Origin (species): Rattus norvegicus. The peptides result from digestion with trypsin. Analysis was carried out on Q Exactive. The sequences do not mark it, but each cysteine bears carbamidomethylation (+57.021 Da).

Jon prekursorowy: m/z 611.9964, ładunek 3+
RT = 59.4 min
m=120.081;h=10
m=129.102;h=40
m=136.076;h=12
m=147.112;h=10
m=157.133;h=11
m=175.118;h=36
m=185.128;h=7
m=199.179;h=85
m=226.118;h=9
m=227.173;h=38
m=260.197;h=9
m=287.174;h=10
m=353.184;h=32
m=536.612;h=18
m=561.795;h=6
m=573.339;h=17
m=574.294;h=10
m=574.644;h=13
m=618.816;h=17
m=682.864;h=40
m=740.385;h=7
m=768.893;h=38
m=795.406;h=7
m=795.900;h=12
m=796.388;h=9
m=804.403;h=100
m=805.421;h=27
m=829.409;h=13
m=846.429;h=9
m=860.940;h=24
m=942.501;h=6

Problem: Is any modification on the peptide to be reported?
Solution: No.

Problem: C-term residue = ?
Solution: That is arginine (R).

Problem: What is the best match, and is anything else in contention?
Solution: ILAGDKNYITGDELRR
Match confidence: very strong

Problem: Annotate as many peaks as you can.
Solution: 804.403 = y14++ | 199.179 = a2 | 682.864 = y11++ | 227.173 = b2 | 768.893 = y13++ | 175.118 = y1 | 860.940 = y15++ | 573.339 = y4 | 618.816 = y10++ | 829.409 = y7-NH3 | 795.900 = y14-NH3++ | 136.076 = imm. Y | 157.133 = internal LA-CO | 287.174 = y4++ | 846.429 = y7 | 185.128 = internal LA | 740.385 = y12++ | 795.406 = y14-H2O++ | 942.501 = y8-NH3 | 561.795 = y9++

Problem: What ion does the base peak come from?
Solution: That's y14++ at m/z 804.403, in other words the last 14 residues (AGDKNYITGDELRR), charge 2+.

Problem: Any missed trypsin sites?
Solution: 2 in total, after K6 and R15.

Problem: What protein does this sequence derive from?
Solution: Alpha-actinin-1 (Actn1, Q9Z1P2), residues 835 to 850.